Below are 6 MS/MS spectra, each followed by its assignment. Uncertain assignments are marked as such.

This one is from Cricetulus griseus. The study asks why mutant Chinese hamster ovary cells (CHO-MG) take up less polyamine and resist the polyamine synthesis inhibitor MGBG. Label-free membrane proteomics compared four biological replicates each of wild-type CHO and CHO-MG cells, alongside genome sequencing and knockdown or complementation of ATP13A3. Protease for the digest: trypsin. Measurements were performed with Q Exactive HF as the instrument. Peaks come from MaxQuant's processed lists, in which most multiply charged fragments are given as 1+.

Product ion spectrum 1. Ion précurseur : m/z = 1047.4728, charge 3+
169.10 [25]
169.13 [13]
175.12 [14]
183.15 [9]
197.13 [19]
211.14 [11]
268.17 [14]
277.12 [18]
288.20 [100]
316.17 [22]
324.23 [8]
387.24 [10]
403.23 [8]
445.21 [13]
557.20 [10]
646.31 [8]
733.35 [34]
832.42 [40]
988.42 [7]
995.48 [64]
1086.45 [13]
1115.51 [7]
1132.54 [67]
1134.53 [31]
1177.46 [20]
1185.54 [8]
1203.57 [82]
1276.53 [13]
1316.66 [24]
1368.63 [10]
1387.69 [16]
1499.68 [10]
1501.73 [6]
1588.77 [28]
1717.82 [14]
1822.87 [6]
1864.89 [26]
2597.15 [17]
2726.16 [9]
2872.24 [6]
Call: VPAFEGDD[Dehydrated]GFC[Carbamidomethyl]VFESNAIAHYVSNEDLR (confidence 40%); or VPAFEGD[Dehydrated]DGFC[Carbamidomethyl]VFESNAIAHYVSNEDLR (confidence 40%); or VPAFE[Dehydrated]GDDGFC[Carbamidomethyl]VFESNAIAHYVSNEDLR (confidence 10%)
Peaks accounted for, taking the likeliest candidate: 288.20 y2+, 1203.57 y10+, 1132.54 y9+, 995.48 y8+, 832.42 y7+, 733.35 y6+, 1588.77 y14+, 1864.89 y16+, 169.10 internal PA, 1316.66 y11+, 316.17 internal PAF, 1177.46 b11+, 197.13 b2+, 277.12 internal FE, 2597.15 y23+, 1387.69 y12+, 175.12 y1+, 1717.82 y15+, 268.17 b3+, 169.13 a2+, 1276.53 b12+, 445.21 internal PAFE, 2726.16 y24+, 646.31 y5+, 403.23 y3+, 1115.51 y9-NH3+, 1501.73 y13+

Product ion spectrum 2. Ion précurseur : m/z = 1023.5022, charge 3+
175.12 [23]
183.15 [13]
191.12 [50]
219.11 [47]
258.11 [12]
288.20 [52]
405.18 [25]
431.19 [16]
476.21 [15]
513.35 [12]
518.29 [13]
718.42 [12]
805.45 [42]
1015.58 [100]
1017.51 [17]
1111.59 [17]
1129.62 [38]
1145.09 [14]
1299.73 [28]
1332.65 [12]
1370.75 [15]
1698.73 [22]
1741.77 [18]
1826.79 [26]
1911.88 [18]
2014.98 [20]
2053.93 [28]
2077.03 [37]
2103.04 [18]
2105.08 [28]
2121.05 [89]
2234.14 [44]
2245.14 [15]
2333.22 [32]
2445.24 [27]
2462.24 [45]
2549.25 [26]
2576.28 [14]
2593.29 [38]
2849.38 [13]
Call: AFADAMEVIPSTLAENAGLNPISTVTELR with a calcium ion in place of two protons (+37.947 Da) (unlocalised) (confidence 90%)
Peaks accounted for: 1015.58 y9+, 2121.05 y20+, 288.20 y2+, 191.12 a2+, 219.11 b2+, 2462.24 y23+, 2234.14 y21+, 805.45 y7+, 1129.62 y10+, 2593.29 y24+, 2333.22 y22+, 2053.93 b20+, 1299.73 y12+, 2445.24 y23-NH3+, 1826.79 b18+, 405.18 b4+, 175.12 y1+, 1698.73 b16+, 2103.04 y20-H2O+, 1017.51 precursor-H2O+++, 431.19 internal AMEV, 476.21 b5+, 1370.75 y13+, 2576.28 y24-NH3+, 518.29 y4+, 718.42 y6+, 1332.65 y25++, 258.11 internal ADA

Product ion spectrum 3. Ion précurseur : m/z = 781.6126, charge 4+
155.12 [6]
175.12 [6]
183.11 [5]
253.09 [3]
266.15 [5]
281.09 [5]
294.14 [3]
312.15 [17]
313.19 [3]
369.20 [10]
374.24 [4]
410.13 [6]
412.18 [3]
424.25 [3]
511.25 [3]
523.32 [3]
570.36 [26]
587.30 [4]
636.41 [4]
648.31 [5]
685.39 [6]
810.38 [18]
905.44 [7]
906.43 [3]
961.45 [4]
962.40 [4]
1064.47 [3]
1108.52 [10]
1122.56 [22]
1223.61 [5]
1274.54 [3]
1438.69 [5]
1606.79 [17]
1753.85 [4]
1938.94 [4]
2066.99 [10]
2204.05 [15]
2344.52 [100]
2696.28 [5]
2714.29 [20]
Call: S[Phospho]LEPAENVHGAGGAFPASQTPSKPASADGHR (confidence 90%)
Peaks accounted for: 1122.56 y11+, 2714.29 y28+, 810.38 y8+, 312.15 b3-H3PO4+, 1606.79 y16+, 2204.05 y23+, 369.20 y3+, 2066.99 y22+, 905.44 y28+++, 410.13 b3+, 175.12 y1+, 183.11 b2-H3PO4+, 1223.61 y12+, 281.09 b2+, 1438.69 y14+, 2696.28 y28-H2O+, 648.31 internal PAENVH, 1938.94 y20+, 1753.85 y17+, 511.25 internal PAENV, 412.18 internal PAEN, 253.09 a2+

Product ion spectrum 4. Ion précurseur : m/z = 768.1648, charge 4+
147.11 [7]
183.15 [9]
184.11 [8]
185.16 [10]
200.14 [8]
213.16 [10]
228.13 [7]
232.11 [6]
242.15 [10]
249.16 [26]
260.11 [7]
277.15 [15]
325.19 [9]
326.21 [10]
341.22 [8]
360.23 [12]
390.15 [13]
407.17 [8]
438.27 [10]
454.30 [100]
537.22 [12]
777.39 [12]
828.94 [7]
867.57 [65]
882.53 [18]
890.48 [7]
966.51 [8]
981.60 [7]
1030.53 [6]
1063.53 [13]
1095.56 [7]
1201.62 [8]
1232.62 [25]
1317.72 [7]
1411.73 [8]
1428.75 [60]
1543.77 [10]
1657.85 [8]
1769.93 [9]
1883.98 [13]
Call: YILQVAETGPLNLIDPVHEFKDLTNTK at M+1 (confidence 90%)
Peaks accounted for: 454.30 internal ILQV, 1428.75 y12+, 249.16 a2+, 1232.62 y10+, 277.15 b2+, 1883.98 y16+, 1543.77 y13+, 438.27 internal PLNL, 325.19 internal PLN, 1769.93 y15+, 966.51 y8+, 341.22 internal LQV, 1411.73 y12-NH3+, 828.94 y14++, 147.11 y1+, 1095.56 y9+

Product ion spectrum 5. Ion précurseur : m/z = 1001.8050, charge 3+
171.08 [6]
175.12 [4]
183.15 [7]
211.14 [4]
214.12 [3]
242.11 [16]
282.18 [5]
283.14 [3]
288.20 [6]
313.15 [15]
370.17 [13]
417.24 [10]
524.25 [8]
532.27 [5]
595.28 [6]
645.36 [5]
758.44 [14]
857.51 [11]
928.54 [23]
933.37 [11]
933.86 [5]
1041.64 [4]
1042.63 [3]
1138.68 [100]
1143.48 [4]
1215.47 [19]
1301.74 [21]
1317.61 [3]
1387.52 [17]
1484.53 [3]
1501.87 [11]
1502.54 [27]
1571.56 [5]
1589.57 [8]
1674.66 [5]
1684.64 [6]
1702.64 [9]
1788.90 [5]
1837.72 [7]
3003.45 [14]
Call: no reliable match

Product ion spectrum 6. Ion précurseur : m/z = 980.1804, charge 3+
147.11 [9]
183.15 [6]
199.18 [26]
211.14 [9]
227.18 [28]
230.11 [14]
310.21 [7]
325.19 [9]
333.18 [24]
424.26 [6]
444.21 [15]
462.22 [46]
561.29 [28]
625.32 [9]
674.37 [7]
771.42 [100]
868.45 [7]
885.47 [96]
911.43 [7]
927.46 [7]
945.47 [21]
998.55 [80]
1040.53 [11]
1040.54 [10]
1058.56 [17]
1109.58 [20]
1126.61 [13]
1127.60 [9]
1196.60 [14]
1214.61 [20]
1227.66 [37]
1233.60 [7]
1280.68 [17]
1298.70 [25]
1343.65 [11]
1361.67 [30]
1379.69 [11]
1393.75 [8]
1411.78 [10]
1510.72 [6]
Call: LLMSDGLNTLSSFM[Oxidation]LATQLNPLVEGEK at M+1 (confidence 90%)
Peaks accounted for: 771.42 y7+, 885.47 y8+, 998.55 y9+, 462.22 y4+, 1227.66 y11+, 1361.67 b13-H2O+, 227.18 b2+, 561.29 y5+, 199.18 a2+, 1298.70 y12+, 333.18 y3+, 945.47 b9+, 1109.58 y10-NH3+, 1214.61 b12-H2O+, 1058.56 b10+, 1280.68 y12-H2O+, 444.21 y4-H2O+, 230.11 internal TQ, 1126.61 y10+, 1379.69 b13+, 1040.54 b10-H2O+, 1411.78 y13+, 325.19 internal LNP, 147.11 y1+, 625.32 internal PLVEGE, 211.14 internal PL, 310.21 internal PLV, 927.46 b9-H2O+, 674.37 y6+, 868.45 y8-NH3+, 183.15 internal PL-CO, 424.26 internal NPLV